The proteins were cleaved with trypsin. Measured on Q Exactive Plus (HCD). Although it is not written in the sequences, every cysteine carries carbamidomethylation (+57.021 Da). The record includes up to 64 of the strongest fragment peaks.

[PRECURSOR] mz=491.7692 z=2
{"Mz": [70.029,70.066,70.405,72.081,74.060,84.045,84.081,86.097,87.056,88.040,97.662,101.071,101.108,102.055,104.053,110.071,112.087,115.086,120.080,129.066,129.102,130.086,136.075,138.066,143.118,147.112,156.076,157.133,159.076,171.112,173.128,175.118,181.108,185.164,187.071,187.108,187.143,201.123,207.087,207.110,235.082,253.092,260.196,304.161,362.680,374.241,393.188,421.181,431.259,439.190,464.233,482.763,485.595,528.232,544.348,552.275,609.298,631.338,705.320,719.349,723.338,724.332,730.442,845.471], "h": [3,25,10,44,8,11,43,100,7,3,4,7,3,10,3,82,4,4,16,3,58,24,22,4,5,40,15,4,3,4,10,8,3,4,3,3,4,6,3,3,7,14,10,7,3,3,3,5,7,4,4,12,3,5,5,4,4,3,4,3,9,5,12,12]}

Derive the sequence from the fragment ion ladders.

Charge 2+ and m/z 491.7692 put the neutral mass of the precursor at 981.524 Da.

y-ion series, C-terminus onward, starting at 19.018 (water plus a proton):
y1 147.112: +128.094 = K
y2 260.196: +113.084 = L/I
y3 374.241: +114.045 = N
y4 431.259: +57.018 = G
y5 544.348: +113.089 = L/I
y? 730.442: +186.094 = a gap (could be W, or S + V, in either order)
y? 845.471: +115.029 = D
What is left from the last y ion to MH+: 137.06 = H

b ions in order from the N-terminus, measured from a proton (1.007):
b2 253.092: +252.085 = a gap (could be D + H, in either order)
b? 439.190: +186.098 = a gap (could be W, or S + V, in either order)
b? 552.275: +113.085 = L/I
b? 609.298: +57.023 = G
b? 723.338: +114.040 = N
Remainder from the last b ion to MH+ minus water: 241.18 = a gap (could be K + L/I, in either order)

These singly charged ions give only part of the sequence: HD{186.098}LGNLK. L = Leu or Ile.

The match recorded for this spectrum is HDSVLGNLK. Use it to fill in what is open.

- SV: calculated 186.100, observed 186.098
The peptide's calculated mass is 981.524 Da.

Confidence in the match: firm
Fragment ions: 86.10 -> L/I immonium; 110.07 -> H immonium; 129.10 -> y1-H2O; 72.08 -> V immonium; 84.08 -> K-NH3 immonium; 147.11 -> y1; 130.09 -> y1-NH3; 253.09 -> b2; 730.44 -> y7; 845.47 -> y8; 482.76 -> p-H2O++; 260.20 -> y2; 723.34 -> b7; 235.08 -> b2-H2O; 431.26 -> y4; 87.06 -> N immonium; 421.18 -> b4-H2O; 143.12 -> internal LG-CO; 544.35 -> y5; 609.30 -> b6; 552.28 -> b5; 439.19 -> b4; 171.11 -> internal LG; 101.11 -> K immonium; 187.11 -> internal SV; 88.04 -> D immonium; 374.24 -> y3